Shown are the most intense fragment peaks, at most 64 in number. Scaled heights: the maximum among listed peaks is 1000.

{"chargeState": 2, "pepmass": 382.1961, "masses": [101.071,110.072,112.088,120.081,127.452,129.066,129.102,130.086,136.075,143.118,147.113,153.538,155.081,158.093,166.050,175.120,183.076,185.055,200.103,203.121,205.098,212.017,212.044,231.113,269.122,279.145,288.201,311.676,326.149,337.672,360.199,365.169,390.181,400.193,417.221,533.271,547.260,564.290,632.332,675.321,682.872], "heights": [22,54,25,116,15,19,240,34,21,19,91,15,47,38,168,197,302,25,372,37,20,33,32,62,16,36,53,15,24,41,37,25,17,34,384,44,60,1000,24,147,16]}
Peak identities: y1+ = 175.120; y3+ = 360.199; y4+ = 417.221; y5+ = 564.290; b2+ = 200.103; y1-NH3+ = 158.093; y4-NH3+ = 400.193; y5-NH3+ = 547.260; y6-NH3+ = 675.321; b2-NH3+ = 183.076; FG internal = 205.098; QFGG internal = 390.181; Q immonium = 101.071; R-NH3 immonium = 112.088; F immonium = 120.081
Ranked matches:
1) AQFGGQR (confidence 0.98)
Modified residues: none; Chemical formula: C32H50N12O10; Theoretical neutral mass: 762.3773 Da; Precursor error: +0.5 ppm; Protein match: DNA-directed RNA polymerase subunit beta (rpoB, P37870); Protein's organism: Bacillus subtilis

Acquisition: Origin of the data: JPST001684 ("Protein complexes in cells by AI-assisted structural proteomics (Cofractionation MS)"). Taxonomy: Bacillus subtilis subsp. subtilis str. 168. Conditions of this sample: strain: 168. Protein digestion was performed with trypsin. Source instrument: Q Exactive.